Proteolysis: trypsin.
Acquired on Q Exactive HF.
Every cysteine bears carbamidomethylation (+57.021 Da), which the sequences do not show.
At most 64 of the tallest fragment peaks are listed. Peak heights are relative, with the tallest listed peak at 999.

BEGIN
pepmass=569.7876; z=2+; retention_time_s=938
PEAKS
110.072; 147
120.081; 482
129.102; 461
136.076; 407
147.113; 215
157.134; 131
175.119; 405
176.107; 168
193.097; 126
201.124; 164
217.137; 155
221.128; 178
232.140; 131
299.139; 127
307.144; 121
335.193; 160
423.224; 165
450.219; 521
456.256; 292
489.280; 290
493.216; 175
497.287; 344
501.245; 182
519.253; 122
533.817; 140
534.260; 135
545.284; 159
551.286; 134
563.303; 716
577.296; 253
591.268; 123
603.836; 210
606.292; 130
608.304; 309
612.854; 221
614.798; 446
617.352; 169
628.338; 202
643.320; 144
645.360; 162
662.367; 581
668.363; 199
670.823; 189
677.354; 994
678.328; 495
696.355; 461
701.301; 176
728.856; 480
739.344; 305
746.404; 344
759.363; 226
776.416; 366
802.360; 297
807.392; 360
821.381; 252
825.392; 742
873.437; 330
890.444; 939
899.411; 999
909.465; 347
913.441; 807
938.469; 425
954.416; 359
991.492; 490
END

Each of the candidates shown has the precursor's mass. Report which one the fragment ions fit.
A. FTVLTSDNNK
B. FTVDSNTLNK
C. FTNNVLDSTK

Answer: C

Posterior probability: 0.99
Fragment annotation: 120.081 imm F, 129.102 y1-18, 147.113 y1, 221.128 a2, 335.193 y3, 450.219 y4, 545.284 y5-18, 563.303 y5, 662.367 y6, 776.416 y7, 873.437 y8-17, 890.444 y8, 991.492 y9